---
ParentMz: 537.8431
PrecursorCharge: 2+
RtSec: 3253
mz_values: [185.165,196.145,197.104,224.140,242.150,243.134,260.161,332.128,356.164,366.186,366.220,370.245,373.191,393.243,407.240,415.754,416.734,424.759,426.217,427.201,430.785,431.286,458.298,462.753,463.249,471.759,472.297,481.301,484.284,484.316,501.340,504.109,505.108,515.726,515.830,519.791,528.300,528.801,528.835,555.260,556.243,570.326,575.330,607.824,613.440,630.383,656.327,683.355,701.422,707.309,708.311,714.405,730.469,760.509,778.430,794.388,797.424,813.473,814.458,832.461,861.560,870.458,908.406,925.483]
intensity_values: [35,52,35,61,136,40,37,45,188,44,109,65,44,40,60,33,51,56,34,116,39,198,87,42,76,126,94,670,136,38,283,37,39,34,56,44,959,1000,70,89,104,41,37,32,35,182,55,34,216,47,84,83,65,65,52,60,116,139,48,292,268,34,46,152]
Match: GRTFLRVLL (50%) / GRTFLRVLI (50%)
Mass alone cannot separate the I and L versions.
Identified fragments (top candidate): b2-17 (197.104), b6^2 (366.220), b7-17^2 (407.240), b7^2 (415.754), y7^2 (431.286), b8^2 (472.297), precursor-18^2 (528.835), b5 (575.330), y5 (613.440), b6-17 (714.405), y6 (760.509), b7-17 (813.473), y7 (861.560)

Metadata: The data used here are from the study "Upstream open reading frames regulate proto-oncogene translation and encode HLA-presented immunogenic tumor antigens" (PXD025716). Sampled organism(s): Homo sapiens. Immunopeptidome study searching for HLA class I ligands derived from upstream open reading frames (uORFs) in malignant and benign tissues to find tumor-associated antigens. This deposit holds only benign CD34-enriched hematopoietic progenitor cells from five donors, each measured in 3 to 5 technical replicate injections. Sample conditions: material: CD34-enriched hematopoietic progenitor cells from mobilized blood; clinical group: benign (no hematological malignancy); extract: HLA class I peptides (W6/32 immunoaffinity); method: nano-LC-MS/MS, Orbitrap Fusion Lumos, CID, positive. Which protease was used? None; the peptides were measured undigested. MS/MS fragmentation: CID.